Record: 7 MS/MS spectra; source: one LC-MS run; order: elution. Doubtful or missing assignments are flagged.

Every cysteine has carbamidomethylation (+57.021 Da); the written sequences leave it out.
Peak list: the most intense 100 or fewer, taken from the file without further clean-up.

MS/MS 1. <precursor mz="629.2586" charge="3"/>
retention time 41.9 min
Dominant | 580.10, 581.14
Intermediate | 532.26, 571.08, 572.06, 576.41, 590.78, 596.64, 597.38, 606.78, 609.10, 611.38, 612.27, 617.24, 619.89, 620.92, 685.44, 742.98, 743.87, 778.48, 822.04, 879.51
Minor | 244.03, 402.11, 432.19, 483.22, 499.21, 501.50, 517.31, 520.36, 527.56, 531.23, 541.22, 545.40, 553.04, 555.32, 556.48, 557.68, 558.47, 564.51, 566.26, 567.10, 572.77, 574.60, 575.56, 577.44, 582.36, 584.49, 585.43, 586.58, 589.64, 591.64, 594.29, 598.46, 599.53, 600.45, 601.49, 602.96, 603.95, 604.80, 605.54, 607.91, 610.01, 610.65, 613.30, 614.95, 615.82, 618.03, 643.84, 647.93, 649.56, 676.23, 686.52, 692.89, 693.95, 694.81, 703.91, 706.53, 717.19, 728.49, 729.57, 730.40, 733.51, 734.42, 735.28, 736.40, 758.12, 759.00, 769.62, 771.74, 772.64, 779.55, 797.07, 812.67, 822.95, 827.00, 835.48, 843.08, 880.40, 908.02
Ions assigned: parent-H3PO4+++ = 596.64 | y10++ = 619.89 | y12++ = 742.98 | y9++ = 576.41 | b12-H3PO4++ = 609.10 | y13++ = 778.48 | y14++ = 822.04 | y11++ = 685.44 | y15++ = 879.51 | b8 = 735.28 | b6 = 517.31 | b5 = 402.11 | b6-H2O = 499.21
Match: AGDSADMSPCRS[Phospho]PTTPR
How sure: moderate
Other contenders: AGDSADMSPCRSPTT[Phospho]PR (very weak); AGDSADMSPCRSPT[Phospho]TPR (very weak)
Localization is not certain.

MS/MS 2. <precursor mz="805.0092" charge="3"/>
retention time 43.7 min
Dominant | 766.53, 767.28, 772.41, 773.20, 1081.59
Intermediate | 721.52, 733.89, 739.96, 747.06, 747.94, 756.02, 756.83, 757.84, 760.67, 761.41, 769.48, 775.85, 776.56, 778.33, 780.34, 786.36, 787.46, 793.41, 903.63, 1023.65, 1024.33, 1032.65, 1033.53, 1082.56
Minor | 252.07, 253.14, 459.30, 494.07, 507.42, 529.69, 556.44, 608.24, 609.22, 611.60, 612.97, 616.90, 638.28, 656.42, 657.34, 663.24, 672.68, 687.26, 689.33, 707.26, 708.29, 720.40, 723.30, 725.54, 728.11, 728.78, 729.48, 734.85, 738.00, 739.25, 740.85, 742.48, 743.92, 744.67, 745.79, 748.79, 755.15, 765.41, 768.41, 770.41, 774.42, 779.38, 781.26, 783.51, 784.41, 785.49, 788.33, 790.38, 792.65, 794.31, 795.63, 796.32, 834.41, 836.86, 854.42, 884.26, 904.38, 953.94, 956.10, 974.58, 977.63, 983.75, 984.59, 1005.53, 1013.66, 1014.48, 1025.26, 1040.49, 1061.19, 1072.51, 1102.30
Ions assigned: parent-H3PO4+++ = 772.41 | y22++ = 1081.59 | y23+++ = 767.28 | y22-H3PO4++ or y21++ = 1032.65 | y16-H2O++ or y16-NH3++ = 760.67 | y16++ or y9-NH3 = 769.48 | b8-H3PO4 = 778.33 | y9 = 786.36 | y18++ = 903.63 | b2 = 252.07 | b15-H3PO4++ = 765.41 | y18-H3PO4++ = 854.42 | b6 = 608.24 | b8-H3PO4 13C = 779.38 | y16-H3PO4++ = 720.40 | b13++ = 687.26 | b6 13C = 609.22
Match: NHPGSDTS[Phospho]PEAEASS[Phospho]GGGGVALKK
How sure: weak
Other contenders: NHPGSDTS[Phospho]PEAEAS[Phospho]SGGGGVALKK (very weak); NHPGSDT[Phospho]SPEAEASS[Phospho]GGGGVALKK (very weak); NHPGSDT[Phospho]SPEAEAS[Phospho]SGGGGVALKK (very weak)
Localization is not certain.

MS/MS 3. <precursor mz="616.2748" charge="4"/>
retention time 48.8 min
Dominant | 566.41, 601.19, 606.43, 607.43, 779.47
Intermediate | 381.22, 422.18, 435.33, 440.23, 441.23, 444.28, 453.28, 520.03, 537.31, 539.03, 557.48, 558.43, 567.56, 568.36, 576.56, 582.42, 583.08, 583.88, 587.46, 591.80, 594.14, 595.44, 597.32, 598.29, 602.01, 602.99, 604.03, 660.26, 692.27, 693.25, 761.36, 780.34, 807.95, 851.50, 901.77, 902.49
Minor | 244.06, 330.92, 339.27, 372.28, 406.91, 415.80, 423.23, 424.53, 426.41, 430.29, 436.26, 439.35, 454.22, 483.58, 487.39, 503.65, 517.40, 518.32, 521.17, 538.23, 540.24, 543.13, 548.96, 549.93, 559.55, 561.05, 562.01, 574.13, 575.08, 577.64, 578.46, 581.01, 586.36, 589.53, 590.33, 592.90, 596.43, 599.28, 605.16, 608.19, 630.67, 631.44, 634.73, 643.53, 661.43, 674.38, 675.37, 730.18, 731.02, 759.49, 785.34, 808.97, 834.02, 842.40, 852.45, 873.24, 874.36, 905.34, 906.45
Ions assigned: y14++ = 779.47 | y14+++ = 520.03 | y16++ = 851.50 | y15++ = 807.95 | y8-H3PO4++ = 440.23 | parent-H3PO4++++ = 591.80 | b9++ = 453.28 | b6 = 660.26 | y15+++ = 539.03 | b7++ = 381.22 | b7 = 761.36 | b9 = 905.34 | b6 13C = 661.43 | b9 13C = 906.45
Match: DKTESVTSGPLSPEGS[Phospho]PSKS[Phospho]PSK
How sure: weak
Other contenders: DKTESVTSGPLSPEGSPSKS[Phospho]PS[Phospho]K (very weak); DKTESVTSGPLSPEGS[Phospho]PSKSPS[Phospho]K (very weak); DKTESVTSGPLSPEGS[Phospho]PS[Phospho]KSPSK (very weak)
Localization is not certain.

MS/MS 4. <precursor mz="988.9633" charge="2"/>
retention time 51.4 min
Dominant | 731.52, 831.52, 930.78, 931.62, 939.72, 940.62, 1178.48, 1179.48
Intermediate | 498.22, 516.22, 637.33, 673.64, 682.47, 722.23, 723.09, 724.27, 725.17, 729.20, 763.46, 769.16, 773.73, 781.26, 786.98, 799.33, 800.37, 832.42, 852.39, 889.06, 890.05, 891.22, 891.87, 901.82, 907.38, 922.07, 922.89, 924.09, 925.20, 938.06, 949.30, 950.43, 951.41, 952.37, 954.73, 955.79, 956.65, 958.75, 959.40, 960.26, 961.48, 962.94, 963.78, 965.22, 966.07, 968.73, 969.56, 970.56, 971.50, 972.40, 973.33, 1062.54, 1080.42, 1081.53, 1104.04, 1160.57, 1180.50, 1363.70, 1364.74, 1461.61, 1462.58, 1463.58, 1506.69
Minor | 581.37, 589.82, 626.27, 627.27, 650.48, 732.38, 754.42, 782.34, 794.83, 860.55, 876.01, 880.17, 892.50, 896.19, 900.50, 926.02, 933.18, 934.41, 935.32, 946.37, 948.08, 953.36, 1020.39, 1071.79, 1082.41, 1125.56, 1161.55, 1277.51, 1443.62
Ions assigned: parent-H3PO4++ = 939.72 | y14++ = 731.52 | y11 = 1178.48 | y16++ = 831.52 | y11 13C = 1179.48 | y14 = 1461.61 | b8-H2O = 781.26 | b8 = 799.33 | y11-H3PO4 = 1080.42 | y14-H3PO4++ or b7-H2O = 682.47 | y6 = 724.27 | y14 13C = 1462.58 | y17++ = 889.06 | y11-H2O = 1160.57 | b5-H2O = 498.22 | b16-H3PO4 = 1506.69 | b5 = 516.22 | y6 13C = 725.17 | y14-H3PO4 = 1363.70 | b8 13C = 800.37 | y7 = 852.39 | b8-H2O 13C = 782.34 | y12 = 1277.51 | y5 = 627.27 | y14-H2O = 1443.62 | b12 = 1125.56 | y6-H3PO4 = 626.27 | y7-H3PO4 = 754.42
Match: SLDAEPSVPSAAKPSS[Phospho]PEK
How sure: moderate
Other contenders: SLDAEPSVPSAAKPS[Phospho]SPEK (very weak)
Localization is not certain.

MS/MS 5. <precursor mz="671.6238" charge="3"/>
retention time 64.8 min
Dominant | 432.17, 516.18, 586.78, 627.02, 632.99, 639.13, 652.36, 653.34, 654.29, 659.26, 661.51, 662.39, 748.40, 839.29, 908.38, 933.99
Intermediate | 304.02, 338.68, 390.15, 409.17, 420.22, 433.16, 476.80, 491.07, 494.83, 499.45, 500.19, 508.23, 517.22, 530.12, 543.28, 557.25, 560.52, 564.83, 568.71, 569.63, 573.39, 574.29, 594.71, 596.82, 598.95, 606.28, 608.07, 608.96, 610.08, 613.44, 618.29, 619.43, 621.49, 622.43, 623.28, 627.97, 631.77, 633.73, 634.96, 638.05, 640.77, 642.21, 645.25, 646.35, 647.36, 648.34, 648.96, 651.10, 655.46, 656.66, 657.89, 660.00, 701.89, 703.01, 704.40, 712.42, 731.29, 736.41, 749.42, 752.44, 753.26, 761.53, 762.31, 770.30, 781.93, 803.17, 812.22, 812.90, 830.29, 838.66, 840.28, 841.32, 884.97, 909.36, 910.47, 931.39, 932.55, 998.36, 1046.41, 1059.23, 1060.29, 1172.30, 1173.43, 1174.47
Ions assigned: parent-H3PO4+++ = 639.13 | b6-H2O = 653.34 | b11++ = 627.02 | b18++ = 933.99 | y12++ = 622.43 | y8 = 761.53 | y3 = 390.15 | b18-H3PO4++ or y17-H2O++ = 884.97 | y10++ = 508.23 | b12-H3PO4++ = 606.28 | b9 = 998.36 | y6 = 647.36 | y7 = 704.40 | b10++ = 543.28 | y11++ = 564.83 | y12-H3PO4++ or y5-NH3 = 573.39 | b14++ = 712.42 | b7 = 770.30 | b5 = 557.25 | y12-H2O++ = 613.44
Match: EPNSENVDISS[Phospho]GGGVTGWK
How sure: moderate
Other contenders: EPNSENVDIS[Phospho]SGGGVTGWK (very weak)
Localization is not certain.

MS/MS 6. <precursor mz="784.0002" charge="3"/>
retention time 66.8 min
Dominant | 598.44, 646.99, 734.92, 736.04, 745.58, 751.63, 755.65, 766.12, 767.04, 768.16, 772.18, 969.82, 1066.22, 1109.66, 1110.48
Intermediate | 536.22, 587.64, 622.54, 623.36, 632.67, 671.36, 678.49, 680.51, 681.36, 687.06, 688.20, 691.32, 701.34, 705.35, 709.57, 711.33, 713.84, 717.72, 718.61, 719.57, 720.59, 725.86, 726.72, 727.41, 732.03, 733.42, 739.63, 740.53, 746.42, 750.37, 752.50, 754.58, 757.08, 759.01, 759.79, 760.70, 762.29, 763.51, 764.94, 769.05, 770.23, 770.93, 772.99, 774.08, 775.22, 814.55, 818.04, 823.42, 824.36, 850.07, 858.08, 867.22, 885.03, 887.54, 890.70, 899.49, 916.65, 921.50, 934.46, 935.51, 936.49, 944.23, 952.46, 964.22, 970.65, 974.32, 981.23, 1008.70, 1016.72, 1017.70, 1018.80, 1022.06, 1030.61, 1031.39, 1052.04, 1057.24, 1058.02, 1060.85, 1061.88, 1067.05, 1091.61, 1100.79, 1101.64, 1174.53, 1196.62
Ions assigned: parent-H3PO4+++ = 751.63 | b20++ = 1066.22 | b14++ = 767.04 | b21++ = 1109.66 | b19++ = 1030.61 | b15++ = 823.42 | b17++ = 916.65 | y7 = 705.35 | b13++ = 709.57 | b14-H3PO4++ = 717.72
Match: AHNLQDGQLS[Phospho]DTGDLGEDIASN
How sure: moderate
Other contenders: AHNLQDGQLSDT[Phospho]GDLGEDIASN (very weak)
Localization is not certain.

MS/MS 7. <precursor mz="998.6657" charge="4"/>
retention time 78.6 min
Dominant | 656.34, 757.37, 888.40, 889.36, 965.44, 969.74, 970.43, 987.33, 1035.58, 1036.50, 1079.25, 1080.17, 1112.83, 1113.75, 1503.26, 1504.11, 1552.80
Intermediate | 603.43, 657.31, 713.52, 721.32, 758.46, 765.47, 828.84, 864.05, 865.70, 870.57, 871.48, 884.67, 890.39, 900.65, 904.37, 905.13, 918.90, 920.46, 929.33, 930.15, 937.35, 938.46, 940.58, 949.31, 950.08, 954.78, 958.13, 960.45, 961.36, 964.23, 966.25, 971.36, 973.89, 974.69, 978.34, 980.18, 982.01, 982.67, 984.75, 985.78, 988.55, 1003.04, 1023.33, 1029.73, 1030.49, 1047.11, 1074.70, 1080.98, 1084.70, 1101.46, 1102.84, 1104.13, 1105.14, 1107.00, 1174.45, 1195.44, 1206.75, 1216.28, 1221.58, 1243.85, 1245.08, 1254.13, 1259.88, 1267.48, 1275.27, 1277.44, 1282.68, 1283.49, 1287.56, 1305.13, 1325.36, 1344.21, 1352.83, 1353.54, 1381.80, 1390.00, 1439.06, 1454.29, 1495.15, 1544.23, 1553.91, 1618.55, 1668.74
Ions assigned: y8 = 888.40 | y8 13C = 889.36 | y7 = 757.37 | y6 = 656.34 | b26++ = 1503.26 | y9 or b17++ = 987.33 | b27++ = 1552.80 | b21++ = 1245.08 | b19++ = 1104.13 | y15 or b28++ = 1618.55 | y7 13C = 758.46 | y6 13C = 657.31 | b29++ = 1668.74 | b16++ = 929.33 | y12 = 1287.56 | b12++ = 721.32 | b23-H2O++ = 1344.21
Match: IDEPNTPYHNM[Oxidation]IGDDEDAYS[Phospho]DSEGNEVMTPDILAK
How sure: very weak
Other contenders: IDEPNT[Phospho]PYHNM[Oxidation]IGDDEDAYSDSEGNEVMTPDILAK (very weak); IDEPNTPYHNM[Oxidation]IGDDEDAY[Phospho]SDSEGNEVMTPDILAK (very weak); IDEPNTPYHNM[Oxidation]IGDDEDAYSDS[Phospho]EGNEVMTPDILAK (very weak)
Localization is not certain.

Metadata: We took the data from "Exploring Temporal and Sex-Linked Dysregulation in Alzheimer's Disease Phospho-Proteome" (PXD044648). The sample material stems from Mus musculus. Global hippocampal phosphoproteome profiling of the 5XFAD familial Alzheimer's disease mouse model versus wild-type mice across three ages (three, six and nine months) with equal numbers of males and females. These runs belong to the nine-month time point. The sample: material: hippocampus; time: 9 months of age; extract: TiO2-enriched phosphopeptides. Peptides were generated by digestion with trypsin. MS/MS on LTQ Orbitrap Elite, fragmentation by CID. Fragment masses are of low resolution, good to about 0.5 m/z.